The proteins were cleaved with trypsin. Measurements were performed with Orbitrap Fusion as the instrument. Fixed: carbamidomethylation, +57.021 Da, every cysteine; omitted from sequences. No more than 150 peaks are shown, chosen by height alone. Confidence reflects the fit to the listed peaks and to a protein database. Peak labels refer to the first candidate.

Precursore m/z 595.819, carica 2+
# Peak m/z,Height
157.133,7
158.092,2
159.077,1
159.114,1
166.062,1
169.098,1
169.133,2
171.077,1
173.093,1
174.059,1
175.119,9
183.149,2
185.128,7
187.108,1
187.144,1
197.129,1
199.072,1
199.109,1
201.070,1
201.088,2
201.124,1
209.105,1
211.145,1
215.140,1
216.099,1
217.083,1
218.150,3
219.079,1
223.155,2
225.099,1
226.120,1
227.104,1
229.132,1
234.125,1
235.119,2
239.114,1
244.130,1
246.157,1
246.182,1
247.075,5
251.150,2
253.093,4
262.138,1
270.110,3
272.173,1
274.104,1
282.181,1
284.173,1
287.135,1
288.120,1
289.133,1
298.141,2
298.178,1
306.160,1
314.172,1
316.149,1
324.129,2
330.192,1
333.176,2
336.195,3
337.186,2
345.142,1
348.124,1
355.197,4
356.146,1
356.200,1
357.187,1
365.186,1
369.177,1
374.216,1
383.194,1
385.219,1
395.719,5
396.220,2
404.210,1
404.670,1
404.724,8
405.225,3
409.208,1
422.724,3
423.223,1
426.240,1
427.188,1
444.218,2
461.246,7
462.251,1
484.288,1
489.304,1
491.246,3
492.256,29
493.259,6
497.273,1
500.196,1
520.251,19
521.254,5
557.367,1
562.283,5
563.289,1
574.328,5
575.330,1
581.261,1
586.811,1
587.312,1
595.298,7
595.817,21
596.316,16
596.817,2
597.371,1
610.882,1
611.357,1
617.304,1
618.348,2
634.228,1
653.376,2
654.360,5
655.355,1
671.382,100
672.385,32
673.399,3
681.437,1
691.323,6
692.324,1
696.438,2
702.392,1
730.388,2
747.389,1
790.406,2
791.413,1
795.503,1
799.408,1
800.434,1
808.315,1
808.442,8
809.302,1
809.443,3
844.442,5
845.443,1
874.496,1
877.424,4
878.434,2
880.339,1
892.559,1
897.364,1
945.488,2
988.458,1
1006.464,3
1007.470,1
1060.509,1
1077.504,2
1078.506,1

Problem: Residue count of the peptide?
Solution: 11 amino acid residues.

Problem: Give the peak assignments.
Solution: 175.12: y1+ | 246.16: y2+ | 374.22: y3+ | 461.25: y4+ | 574.33: y5+ | 671.38: y6+ | 336.20: y6++ | 808.44: y7+ | 404.72: y7++ | 270.11: b3+ | 383.19: b4+ | 520.25: b5+ | 617.30: b6+ | 730.39: b7+ | 158.09: y1-NH3+ | 229.13: y2-NH3+ | 357.19: y3-NH3+ | 444.22: y4-NH3+ | 653.38: y6-H2O+ | 654.36: y6-NH3+ | 395.72: y7-H2O++ | 799.41: b8-H2O+ | 355.20: a4+ | 492.26: a5+ | 702.39: a7+ | 586.81: precursor-H2O++ | 595.82: precursor++ | 159.08: int(GT) | 183.15: int(PI-CO) | 187.14: int(TL-CO) | 197.13: int(TL-H2O) | 201.12: int(IS) | 211.15: int(PI) | 215.14: int(TL) | 216.10: int(SQ) | 223.16: int(LH-CO) | 235.12: int(HP) | 251.15: int(LH) | 287.14: int(SQA) | 298.18: int(PIS) | 497.27: int(PISQA) | 356.20: a4+ iso1 | 396.22: y7-H2O++ iso1 | 405.23: y7++ iso1 | 462.25: y4+ iso1 | 493.26: a5+ iso1 | 521.25: b5+ iso1 | 575.33: y5+ iso1 | 587.31: precursor-H2O++ iso1 | 596.32: precursor++ iso1 | 596.82: precursor++ iso2 | 672.39: y6+ iso1 | 809.44: y7+ iso1

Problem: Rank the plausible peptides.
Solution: [Gln->pyro-Glu]-QGTLHPISQAR
Est. probability: 99%
Competing matches: none
Probable co-eluting peptide: LAESVEASADAK [z=2] - 185.13: b2+ | 218.15: y2+ | 314.17: b3+ | 333.18: y3+ | 404.21: y4+ | 491.25: y5+ | 562.28: y6+ | 691.32: y7+ | 877.42: y9+ | 1006.46: y10+ | 1077.50: y11+